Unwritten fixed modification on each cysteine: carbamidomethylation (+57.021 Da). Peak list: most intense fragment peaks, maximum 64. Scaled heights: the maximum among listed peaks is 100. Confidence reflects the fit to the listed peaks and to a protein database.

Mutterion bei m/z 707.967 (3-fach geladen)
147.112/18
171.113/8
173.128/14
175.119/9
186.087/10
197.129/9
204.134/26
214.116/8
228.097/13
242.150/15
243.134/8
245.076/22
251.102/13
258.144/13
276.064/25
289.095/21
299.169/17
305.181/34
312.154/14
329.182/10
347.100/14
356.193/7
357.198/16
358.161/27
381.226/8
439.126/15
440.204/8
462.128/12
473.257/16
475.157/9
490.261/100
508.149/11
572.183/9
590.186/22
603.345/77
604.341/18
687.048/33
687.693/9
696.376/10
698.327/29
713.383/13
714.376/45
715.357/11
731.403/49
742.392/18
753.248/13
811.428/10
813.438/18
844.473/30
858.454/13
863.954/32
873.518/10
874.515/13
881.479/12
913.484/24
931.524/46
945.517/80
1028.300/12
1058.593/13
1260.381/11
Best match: GACDADYCDYSLQIGQTGK, 0.99
Mods: only the fixed ones; Molecular formula: C87H132N24O34S2; Bond coverage: 12 of 18; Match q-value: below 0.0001; Source protein: Electron transfer flavoprotein subunit alpha (BATR1942_12020, A0ABM5LZP2); Location: 238-256; Species: Bacillus atrophaeus; Precursor neutral mass: 2120.879 Da; Stretches of unproven order: G1-C3, D4-A5, C8-D9, S11-L12, G15-Q16
Peak identities: 147.112 y1, 204.134 y2, 305.181 y3, 490.261 y5, 603.345 y6, 731.403 y7, 931.524 y9, 289.095 b3, 475.157 b5, 590.186 b6, 753.248 b7, 1028.300 b9, 714.376 y7-NH3, 357.198 y7-H2O^2, 1260.381 b11-H2O, 171.113 int. IG, 186.087 int. GQ, 242.150 int. LQ, 251.102 int. YS, 276.064 int. CD, 299.169 int. QIG, 329.182 int. SLQ, 347.100 int. ACD, 439.126 int. DYC, 462.128 int. CDAD

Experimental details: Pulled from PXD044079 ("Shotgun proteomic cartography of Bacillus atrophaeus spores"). Biological source: Bacillus atrophaeus ATCC 9372. The sample: strain: ATCC 9372; material: spores; extract: SDS-PAGE single band, trypsin digest. The peptides come from proteins digested with trypsin. The mass spectrometer was Q Exactive HF.